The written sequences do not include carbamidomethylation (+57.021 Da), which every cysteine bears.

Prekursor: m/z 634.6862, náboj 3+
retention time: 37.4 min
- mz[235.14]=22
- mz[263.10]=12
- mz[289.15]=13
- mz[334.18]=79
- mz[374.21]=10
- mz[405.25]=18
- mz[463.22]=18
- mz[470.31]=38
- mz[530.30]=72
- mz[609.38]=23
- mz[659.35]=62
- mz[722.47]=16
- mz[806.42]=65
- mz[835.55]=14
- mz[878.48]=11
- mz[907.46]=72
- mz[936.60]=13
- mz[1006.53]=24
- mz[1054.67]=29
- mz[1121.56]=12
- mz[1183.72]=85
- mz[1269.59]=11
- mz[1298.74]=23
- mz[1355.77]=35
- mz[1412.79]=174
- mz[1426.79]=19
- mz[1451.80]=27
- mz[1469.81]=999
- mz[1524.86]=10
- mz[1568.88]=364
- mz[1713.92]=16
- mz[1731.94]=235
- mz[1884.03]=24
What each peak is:
ion	m/z
y4	470.31
y9	1054.67
y10	1183.72
y11	1298.74
y12	1355.77
y13	1412.79
y14	1469.81
y15	1568.88
y16	1731.94
b3	334.18
y5-17	609.38
y6-17	722.47
y7-17	835.55
y8-17	936.60
y14-18	1451.80
y16-18	1713.92
b16-17(2+)	806.42
Call: GIYVGGGDETTLLRPVVR - very high, 99%
Mods: none
Molecular formula: C84H140N24O26
Calculated monoisotopic mass: 1901.0371 Da
Error: -0.2 ppm
Bond coverage: 9 of 17
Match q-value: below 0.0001
Neutral mass: 1901.037 Da
Order not shown by the fragments: G1-I2, T10-R14, P15-R18
Apparently also in the isolation window: FDVTFEGVAGAR, charge 2, m/z 634.82; its peaks: b2 263.10, b4 463.22, y6 530.30, y7 659.35, y9 907.46, y10 1006.53, y11 1121.56

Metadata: Sample origin: Caulobacter vibrioides NA1000. Sample conditions: strain: NA1000; material: whole cells. Cleavage enzyme: trypsin. Instrument: timsTOF Pro.